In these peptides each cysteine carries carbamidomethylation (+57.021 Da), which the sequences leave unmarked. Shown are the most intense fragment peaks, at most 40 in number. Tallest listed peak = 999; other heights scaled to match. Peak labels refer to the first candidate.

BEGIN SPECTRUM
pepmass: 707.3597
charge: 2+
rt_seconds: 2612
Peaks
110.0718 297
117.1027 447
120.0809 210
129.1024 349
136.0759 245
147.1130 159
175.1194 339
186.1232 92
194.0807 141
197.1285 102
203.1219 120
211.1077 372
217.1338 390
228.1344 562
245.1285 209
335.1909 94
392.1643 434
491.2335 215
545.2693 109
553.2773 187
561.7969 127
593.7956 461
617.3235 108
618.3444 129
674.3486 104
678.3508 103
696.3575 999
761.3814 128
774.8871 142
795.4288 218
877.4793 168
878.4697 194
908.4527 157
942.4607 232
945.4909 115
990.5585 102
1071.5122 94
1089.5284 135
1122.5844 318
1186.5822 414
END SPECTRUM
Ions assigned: 147.1130 = y1 +K, 335.1909 = y3 +TS, 696.3575 = y6 +PYT, 795.4288 = y7 +V, 942.4607 = y8 +M[Oxidation], 1089.5284 = y9 +F, 545.2693 = y9²⁺, 1186.5822 = y10 +P, 593.7956 = y10²⁺, 228.1344 = b2 +VQ, 129.1024 = y1-H2O, 678.3508 = y6-H2O, 1071.5122 = y9-H2O, 1122.5844 = y10-CH4SO, 561.7969 = y10-CH4SO²⁺, 211.1077 = b2-NH3, 197.1285 = int. VP, 217.1338 = int. PF-CO, 245.1285 = int. PF, 392.1643 = int. PFM[Oxidation], 491.2335 = int. PFM[Oxidation]V, 120.0809 = Imm-F, 136.0759 = Imm-Y
Potential peptides:
1) VQPFM[Oxidation]VPYTTSK	0.99
Mods: oxidation on M5 | Molecular formula: C65H100N14O19S | Theoretical neutral mass: 1412.7010 Da | Mass error: +2.7 ppm | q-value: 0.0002 | Protein match: Carveol dehydrogenase ((+)-trans-carveol dehydrogenase) (CDH), NAD(P)-binding domain (FRAAL3338, Q0RKH6) | Residues: 150-161 | Residues the ladder does not order: V1-Q2, P7-T9, T10-S11

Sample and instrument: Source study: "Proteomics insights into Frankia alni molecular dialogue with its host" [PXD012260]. Source species: Frankia alni ACN14a. Sample details: strain: ACN14a. Proteolytic enzyme: trypsin. What were the spectra measured on? Q Exactive.